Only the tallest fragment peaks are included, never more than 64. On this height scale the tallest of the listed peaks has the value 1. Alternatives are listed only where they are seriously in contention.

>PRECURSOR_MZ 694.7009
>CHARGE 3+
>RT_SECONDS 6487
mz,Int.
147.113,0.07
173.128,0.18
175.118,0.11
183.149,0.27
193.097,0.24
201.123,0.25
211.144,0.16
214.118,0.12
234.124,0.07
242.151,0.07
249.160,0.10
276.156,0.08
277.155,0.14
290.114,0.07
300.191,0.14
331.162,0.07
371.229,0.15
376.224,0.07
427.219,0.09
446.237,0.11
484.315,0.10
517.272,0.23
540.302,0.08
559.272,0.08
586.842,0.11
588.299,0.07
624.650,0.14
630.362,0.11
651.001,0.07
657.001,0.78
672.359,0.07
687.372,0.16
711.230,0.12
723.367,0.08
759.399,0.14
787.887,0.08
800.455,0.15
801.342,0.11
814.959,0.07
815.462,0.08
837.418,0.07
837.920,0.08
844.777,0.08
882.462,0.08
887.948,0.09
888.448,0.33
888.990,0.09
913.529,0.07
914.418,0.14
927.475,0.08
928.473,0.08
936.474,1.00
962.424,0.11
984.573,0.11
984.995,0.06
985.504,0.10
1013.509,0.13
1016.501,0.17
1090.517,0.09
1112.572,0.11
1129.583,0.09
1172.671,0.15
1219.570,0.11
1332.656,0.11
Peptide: LPPTVEIIEKEQNWEEK (99%)
PTMs: none; Molecular formula: C94H148N22O31; Calculated mass: 2081.0681 Da; Precursor mass error: +6.1 ppm; Intensity explained: 45%; Cleavages seen: 12 of 16; Protein match: Spindle and centriole-associated protein 1 (SPICE1, Q8N0Z3); Protein's organism: Homo sapiens; Observed mass: 2081.081 Da
What each peak is:
y1 147.113
a2 183.149
b2 211.144
y2 276.156
IEK internal 371.229
PTVE internal 427.219
IIEK internal 484.315
PTVEI internal 540.302
y15+++ 624.650
y16+++ 657.001
y11++ 723.367
y12++ 787.887
y13++ 837.418
y13++ isotope 837.920
y14++ 887.948
y15-H2O++ 927.475
y15++ 936.474
y7 962.424
y16++ 984.995
y16++ isotope 985.504
y8 1090.517
y9 1219.570
y10 1332.656

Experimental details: The sample under study is from Homo sapiens. Protein interactome samples (immunoprecipitation and other strategies) from HEK293T cells, digested and analysed by LC-MS/MS on a Q Exactive. The enzyme used for digestion was trypsin. Fragmentation = HCD.